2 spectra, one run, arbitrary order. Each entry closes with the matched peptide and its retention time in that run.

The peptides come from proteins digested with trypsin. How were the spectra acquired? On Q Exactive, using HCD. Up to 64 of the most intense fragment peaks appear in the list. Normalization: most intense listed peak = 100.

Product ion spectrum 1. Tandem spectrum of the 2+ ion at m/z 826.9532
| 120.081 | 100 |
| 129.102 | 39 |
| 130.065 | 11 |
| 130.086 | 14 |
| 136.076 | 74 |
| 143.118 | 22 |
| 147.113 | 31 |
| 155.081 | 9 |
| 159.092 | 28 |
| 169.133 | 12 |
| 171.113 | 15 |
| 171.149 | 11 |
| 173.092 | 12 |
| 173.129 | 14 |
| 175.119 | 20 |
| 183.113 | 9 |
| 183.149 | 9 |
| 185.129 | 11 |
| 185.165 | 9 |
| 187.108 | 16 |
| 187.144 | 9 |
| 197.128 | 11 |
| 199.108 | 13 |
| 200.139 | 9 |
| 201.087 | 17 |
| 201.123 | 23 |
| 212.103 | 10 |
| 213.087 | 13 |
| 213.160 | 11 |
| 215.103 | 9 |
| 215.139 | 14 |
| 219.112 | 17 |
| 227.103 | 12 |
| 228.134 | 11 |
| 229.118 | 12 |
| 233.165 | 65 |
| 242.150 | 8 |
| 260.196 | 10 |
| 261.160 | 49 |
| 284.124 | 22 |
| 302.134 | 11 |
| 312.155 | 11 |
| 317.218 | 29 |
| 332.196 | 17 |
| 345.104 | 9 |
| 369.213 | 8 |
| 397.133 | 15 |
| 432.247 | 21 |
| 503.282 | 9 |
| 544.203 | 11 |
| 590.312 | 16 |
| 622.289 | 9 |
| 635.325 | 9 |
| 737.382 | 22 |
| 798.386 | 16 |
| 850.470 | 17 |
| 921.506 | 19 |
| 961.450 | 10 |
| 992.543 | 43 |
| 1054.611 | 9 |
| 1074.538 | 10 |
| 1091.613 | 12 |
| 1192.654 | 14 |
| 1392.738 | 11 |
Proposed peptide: LFAETVAAIFSAN(+0.98)GIK
ID confidence: confident, 99%
Not ruled out: none close
Assigned peaks:
| m/z | ion |
|---|---|
| 120.081 | imm. F |
| 129.102 | y1-18 |
| 130.086 | y1-17 |
| 143.118 | int VA-28 |
| 147.113 | y1 |
| 171.113 | int VA |
| 173.092 | int AE-28 |
| 173.129 | int TV-28 |
| 183.113 | int TV-18 |
| 185.129 | int AI |
| 201.087 | int AE |
| 201.123 | int TV |
| 219.112 | int FA |
| 233.165 | a2 |
| 242.150 | int VAA |
| 260.196 | y2 |
| 261.160 | b2 |
| 284.124 | int AET-18 |
| 302.134 | int AET |
| 317.218 | y3 |
| 332.196 | b3 |
| 432.247 | y4 |
| 503.282 | y5 |
| 590.312 | y6 |
| 737.382 | y7 |
| 850.470 | y8 |
| 921.506 | y9 |
| 992.543 | y10 |
| 1091.613 | y11 |
| 1192.654 | y12 |
| 1392.738 | y14 |
RT (min): 55.9

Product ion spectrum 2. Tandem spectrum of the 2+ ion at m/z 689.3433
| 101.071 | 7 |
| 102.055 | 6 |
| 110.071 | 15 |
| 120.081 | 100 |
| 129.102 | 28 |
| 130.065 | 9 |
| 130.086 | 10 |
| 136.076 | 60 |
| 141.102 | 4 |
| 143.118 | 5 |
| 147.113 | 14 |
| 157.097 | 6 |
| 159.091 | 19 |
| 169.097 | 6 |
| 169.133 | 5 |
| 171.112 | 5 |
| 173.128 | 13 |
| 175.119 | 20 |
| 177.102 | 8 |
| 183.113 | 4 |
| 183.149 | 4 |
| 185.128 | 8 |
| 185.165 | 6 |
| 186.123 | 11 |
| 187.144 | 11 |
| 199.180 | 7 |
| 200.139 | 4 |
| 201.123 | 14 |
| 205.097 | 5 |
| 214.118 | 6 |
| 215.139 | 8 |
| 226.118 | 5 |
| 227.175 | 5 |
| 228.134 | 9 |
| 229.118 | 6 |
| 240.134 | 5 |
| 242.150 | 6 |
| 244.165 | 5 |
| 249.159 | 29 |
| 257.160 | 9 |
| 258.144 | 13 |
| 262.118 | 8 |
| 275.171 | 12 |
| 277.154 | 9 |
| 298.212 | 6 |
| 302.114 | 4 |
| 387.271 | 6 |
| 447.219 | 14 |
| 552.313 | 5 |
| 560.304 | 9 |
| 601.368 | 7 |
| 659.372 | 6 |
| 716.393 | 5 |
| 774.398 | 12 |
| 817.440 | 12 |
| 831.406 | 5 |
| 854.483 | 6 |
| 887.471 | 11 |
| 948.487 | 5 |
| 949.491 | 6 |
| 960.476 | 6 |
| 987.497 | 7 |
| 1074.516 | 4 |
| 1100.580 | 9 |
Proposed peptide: VGFNWDVLGN(+0.98)QK
ID confidence: confident, 98%
Not ruled out: none close
Assigned peaks:
| m/z | ion |
|---|---|
| 101.071 | imm. Q |
| 120.081 | imm. F |
| 129.102 | a2 |
| 130.086 | y1-17 |
| 147.113 | y1 |
| 157.097 | b2 |
| 159.091 | imm. W |
| 257.160 | y2-18 |
| 258.144 | y2-17 |
| 275.171 | y2 |
| 447.219 | y4 |
| 560.304 | y5 |
| 659.372 | y6 |
| 774.398 | y7 |
| 960.476 | y8 |
| 1074.516 | y9 |
RT (min): 38.5